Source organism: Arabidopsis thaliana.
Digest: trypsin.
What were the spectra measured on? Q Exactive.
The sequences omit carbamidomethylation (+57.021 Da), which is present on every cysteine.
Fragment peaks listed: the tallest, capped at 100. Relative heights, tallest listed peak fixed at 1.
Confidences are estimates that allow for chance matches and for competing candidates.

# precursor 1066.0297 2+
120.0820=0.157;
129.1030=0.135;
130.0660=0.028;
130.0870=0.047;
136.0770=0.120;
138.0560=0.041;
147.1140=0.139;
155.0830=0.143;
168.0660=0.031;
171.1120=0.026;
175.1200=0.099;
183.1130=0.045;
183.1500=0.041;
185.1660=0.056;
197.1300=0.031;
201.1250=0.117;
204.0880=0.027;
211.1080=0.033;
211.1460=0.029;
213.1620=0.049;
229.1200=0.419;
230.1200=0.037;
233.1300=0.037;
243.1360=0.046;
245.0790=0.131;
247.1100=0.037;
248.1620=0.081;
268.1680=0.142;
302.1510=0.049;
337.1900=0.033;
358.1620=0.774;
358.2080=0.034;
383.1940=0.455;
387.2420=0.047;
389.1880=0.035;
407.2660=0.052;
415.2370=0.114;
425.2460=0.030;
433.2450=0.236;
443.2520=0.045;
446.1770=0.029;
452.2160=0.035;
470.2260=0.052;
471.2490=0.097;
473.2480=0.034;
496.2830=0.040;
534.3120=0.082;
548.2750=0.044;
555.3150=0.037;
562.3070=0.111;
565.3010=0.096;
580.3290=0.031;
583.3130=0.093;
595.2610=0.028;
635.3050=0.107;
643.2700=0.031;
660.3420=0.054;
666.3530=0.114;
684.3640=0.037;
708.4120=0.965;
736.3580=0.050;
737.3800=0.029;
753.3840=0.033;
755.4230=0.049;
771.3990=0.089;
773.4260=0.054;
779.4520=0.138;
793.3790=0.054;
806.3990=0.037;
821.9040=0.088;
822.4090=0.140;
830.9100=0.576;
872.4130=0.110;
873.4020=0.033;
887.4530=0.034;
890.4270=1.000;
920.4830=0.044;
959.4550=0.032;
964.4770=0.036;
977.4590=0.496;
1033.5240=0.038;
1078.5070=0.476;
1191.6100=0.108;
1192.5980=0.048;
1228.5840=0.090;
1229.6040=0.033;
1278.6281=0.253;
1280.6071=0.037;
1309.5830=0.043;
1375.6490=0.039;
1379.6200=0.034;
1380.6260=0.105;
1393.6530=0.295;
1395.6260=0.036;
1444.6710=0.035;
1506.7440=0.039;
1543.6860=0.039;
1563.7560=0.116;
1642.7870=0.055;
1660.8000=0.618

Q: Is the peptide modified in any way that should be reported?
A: No.

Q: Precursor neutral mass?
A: Taking the proton mass 1.00728 off the m/z and then multiplying by 2 gives 2130.045 Da.

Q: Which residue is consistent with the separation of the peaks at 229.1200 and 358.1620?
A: The separation is 129.0420, consistent with glutamate (E) at residue mass 129.0426.

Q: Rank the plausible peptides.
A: LDELPGLDSLTSPGTSDGQTK [99%]

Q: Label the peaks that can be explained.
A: y1 (147.1140) | y2 (248.1620) | y4 (433.2450) | y5 (548.2750) | y6 (635.3050) | y7 (736.3580) | y8 (793.3790) | y9 (890.4270) | y10 (977.4590) | y11 (1078.5070) | y13 (1278.6281) | y14 (1393.6530) | y15 (1506.7440) | y16 (1563.7560) | y17 (1660.8000) | y17++ (830.9100) | y18++ (887.4530) | b2 (229.1200) | b3 (358.1620) | b4 (471.2490) | y1-H2O (129.1030) | y1-NH3 (130.0870) | y3-H2O (358.2080) | y4-H2O (415.2370) | y9-H2O (872.4130) | y9-NH3 (873.4020) | y10-H2O (959.4550) | y14-H2O (1375.6490) | y17-H2O++ (821.9040) | b2-H2O (211.1080) | a2 (201.1250) | a4 (443.2520) | internal PG (155.0830) | internal LP-CO (183.1500) | internal LP (211.1460) | internal EL (243.1360) | internal DE (245.0790) | internal LPG (268.1680) | internal PGLD (383.1940) | internal PGLDS (470.2260) | internal PGLDSL (583.3130) | y17-H2O++ isotope (822.4090)

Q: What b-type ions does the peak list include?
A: b2, b3 and b4.